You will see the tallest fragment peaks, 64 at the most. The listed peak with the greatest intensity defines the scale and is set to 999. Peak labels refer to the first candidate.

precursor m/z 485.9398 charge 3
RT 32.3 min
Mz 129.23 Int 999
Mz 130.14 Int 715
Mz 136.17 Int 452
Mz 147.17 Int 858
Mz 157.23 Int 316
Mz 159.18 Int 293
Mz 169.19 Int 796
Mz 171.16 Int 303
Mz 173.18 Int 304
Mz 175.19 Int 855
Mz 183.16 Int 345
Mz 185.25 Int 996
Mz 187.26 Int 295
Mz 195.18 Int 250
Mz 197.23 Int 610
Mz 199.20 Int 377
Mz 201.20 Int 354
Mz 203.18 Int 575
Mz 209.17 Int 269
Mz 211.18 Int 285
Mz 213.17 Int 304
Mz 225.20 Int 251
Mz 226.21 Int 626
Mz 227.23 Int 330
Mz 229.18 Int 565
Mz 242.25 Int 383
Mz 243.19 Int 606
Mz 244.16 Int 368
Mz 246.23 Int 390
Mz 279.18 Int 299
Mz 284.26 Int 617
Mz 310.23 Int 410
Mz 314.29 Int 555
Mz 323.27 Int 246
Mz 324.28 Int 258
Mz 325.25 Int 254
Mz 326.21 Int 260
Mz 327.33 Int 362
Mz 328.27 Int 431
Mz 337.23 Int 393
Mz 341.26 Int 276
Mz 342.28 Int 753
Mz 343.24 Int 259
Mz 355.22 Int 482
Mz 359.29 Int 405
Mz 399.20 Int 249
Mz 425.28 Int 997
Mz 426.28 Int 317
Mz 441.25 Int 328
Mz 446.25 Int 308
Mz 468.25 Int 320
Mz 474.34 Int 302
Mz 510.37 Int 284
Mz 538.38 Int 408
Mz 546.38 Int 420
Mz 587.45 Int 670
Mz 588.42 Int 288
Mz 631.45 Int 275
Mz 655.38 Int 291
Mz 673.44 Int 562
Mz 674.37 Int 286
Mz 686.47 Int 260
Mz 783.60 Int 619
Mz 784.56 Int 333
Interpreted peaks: [(147.17, "y1"), (246.23, "y2"), (359.29, "y3"), (474.34, "y4"), (587.45, "y5"), (686.47, "y6"), (783.60, "y7"), (203.18, "b2"), (446.25, "b4"), (673.44, "b6"), (337.23, "b6^2"), (341.26, "y3-H2O"), (175.19, "a2"), (655.38, "b12^2 or b6-H2O"), (588.42, "y5+i"), (674.37, "b6+i"), (784.56, "y7+i")]
Ranked matches:
1) DSENKVPVIDLVK - 0.99
Modifications: none
Theoretical neutral mass: 1454.7981 Da
Bonds covered: 9 of 12
Protein match: Large ribosomal subunit protein uL15 (552318, A0A7M7GLT3)
Residues: 92-104
Taxon: Apis mellifera
Neutral mass: 1454.798 Da
Stretches of unproven order: D1-S2, E3-N4, K5-V6

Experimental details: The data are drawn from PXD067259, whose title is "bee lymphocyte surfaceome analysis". The sample originates from Apis mellifera. The sample: material: hemocytes; extract: cell-surface tryptic shaving peptides. enzyme=trypsin. Mass spectrometer: Orbitrap Exploris 240. Fragmentation method: HCD. Expect fragment mass errors of up to 0.5 m/z.